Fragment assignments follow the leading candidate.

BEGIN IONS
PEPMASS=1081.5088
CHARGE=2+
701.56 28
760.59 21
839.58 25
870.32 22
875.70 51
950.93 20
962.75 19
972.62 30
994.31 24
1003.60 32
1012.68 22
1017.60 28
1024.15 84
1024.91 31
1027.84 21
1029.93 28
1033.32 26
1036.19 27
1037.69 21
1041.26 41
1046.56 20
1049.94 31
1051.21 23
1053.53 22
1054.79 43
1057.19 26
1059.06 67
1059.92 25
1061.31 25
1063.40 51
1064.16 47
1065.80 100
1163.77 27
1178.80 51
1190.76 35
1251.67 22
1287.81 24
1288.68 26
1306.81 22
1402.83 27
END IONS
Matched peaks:
y18^2 1024.15
y7 875.70
y10 1190.76
b9 972.62
b13 1402.83
y11-17 1288.68
b8-18 839.58
b12 1287.81
y6 760.59
Matches:
- DRWGGLATDISDDQQDITR, probability 90%
Modifications: none
Elemental formula: C89H140N28O35
Calculated monoisotopic mass: 2161.0036 Da
Precursor mass error: -0.3 ppm
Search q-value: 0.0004
Measured neutral mass: 2161.003 Da

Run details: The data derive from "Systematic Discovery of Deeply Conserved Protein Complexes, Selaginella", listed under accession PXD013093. The sample material stems from Selaginella moellendorffii. Sample conditions: run type: fraction series; material: green tissue; extract: native protein extract, size exclusion chromatography; fraction: SEC fraction 05. The enzyme used for digestion was trypsin. Tandem mass spectra were obtained on Orbitrap Fusion Lumos. MS2 resolution: low (0.5 m/z tolerance).